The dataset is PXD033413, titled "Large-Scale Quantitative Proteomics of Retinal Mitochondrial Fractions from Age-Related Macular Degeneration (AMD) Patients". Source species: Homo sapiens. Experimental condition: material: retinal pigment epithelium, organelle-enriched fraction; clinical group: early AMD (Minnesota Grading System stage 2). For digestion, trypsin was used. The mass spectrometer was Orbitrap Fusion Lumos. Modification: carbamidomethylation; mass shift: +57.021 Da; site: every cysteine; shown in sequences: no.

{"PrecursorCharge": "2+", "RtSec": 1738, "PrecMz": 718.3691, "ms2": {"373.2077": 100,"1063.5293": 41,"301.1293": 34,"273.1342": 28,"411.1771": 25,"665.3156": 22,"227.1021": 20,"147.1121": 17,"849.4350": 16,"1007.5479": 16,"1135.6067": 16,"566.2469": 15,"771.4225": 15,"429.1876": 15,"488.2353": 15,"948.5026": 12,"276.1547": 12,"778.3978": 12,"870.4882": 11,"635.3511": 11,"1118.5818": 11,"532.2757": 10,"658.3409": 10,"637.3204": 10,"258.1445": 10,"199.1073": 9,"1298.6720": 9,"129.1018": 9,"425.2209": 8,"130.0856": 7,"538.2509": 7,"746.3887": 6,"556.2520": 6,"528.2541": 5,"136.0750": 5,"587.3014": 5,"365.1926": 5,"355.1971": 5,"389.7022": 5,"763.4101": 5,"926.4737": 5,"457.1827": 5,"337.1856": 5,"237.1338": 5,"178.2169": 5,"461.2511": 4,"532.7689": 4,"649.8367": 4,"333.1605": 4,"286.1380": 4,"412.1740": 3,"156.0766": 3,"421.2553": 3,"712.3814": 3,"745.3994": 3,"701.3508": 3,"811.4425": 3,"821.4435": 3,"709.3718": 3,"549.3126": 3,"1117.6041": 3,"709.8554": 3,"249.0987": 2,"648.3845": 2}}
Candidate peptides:
  HYQHVLAVDPEK [99%]
Modified residues: none | Theoretical neutral mass: 1434.7256 Da | Bond coverage: 11 of 11 | Neutral mass: 1434.724 Da
Fragment matches:
y1-H2O: 129.10
y1-NH3: 130.09
Imm-Y: 136.08
y1: 147.11
internal PE-CO: 199.11
internal PE: 227.10
internal HV: 237.13
y2-H2O: 258.14
a2: 273.13
y2: 276.15
internal AVD: 286.14
b2: 301.13
y3-H2O: 355.20
internal QHV: 365.19
y3: 373.21
b6^2: 389.70
b3-H2O: 411.18
internal HVLA: 421.26
b7^2: 425.22
b3: 429.19
y4: 488.24
internal YQHV: 528.25
a4: 538.25
b4: 566.25
y5: 587.30
a5: 637.32
y11^2: 649.84
y6: 658.34
b5: 665.32
precursor-NH3^2: 709.86
y7: 771.42
b6: 778.40
a7: 821.44
b7: 849.44
y8: 870.49
b8: 948.50
y9: 1007.55
b9: 1063.53
y10-H2O: 1117.60
y10-NH3: 1118.58
y10: 1135.61
y11: 1298.67